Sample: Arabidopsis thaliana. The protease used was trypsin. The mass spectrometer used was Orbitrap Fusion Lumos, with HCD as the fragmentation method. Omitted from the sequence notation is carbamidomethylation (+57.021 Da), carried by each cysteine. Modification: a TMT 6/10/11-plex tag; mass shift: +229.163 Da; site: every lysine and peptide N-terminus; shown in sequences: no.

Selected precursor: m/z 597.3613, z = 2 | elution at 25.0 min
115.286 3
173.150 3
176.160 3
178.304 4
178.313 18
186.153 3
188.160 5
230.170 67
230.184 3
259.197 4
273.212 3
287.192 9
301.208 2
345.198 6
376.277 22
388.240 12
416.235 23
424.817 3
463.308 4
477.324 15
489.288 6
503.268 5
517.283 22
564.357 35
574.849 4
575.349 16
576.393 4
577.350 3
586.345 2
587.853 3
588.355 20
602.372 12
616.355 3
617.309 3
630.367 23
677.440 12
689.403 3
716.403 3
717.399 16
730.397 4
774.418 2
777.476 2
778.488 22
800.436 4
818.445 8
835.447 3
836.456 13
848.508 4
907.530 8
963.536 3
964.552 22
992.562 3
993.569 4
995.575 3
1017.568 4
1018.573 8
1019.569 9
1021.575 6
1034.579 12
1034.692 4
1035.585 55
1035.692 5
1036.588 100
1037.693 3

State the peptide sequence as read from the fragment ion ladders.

The uncharged mass of the precursor at m/z 597.3613 (2+) is 1192.708 Da.

y ions: C-terminus first, starting mass water plus a proton (19.018):
y1 376.277: +357.259 = K(+229.16)
y2 477.324: +101.047 = T
y3 564.357: +87.033 = S
y4 677.440: +113.083 = L/I
y5 778.488: +101.048 = T
y6 907.530: +129.042 = E
Difference between MH+ and the last y ion: 286.19 = G with the terminal +229.16

For the b series, read from the N-terminus and start from a proton (1.007):
b1 287.192: +286.185 = G with the terminal +229.16
b2 416.235: +129.043 = E
b3 517.283: +101.048 = T
b4 630.367: +113.084 = L/I
b5 717.399: +87.032 = S
b6 818.445: +101.046 = T
Subtract the last b ion from the whole peptide (MH+, less water): 357.26 = K(+229.16)

The sequence assigned to this spectrum is GETISTK, and its computed mass is 1192.707 Da. Note that the steps do not separate L from I.

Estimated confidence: 99%
Fragment ions: whole tag at 230.170, a1 at 259.197, b1 at 287.192, y1 at 376.277, a2 at 388.240, b2 at 416.235, y2 at 477.324, a3 at 489.288, b3 at 517.283, y3 at 564.357, prec-H2O++ at 588.355, a4 at 602.372, b4 at 630.367, y4 at 677.440, a5 at 689.403, b5 at 717.399, y5 at 778.488, b6-H2O at 800.436, b6 at 818.445, y6 at 907.530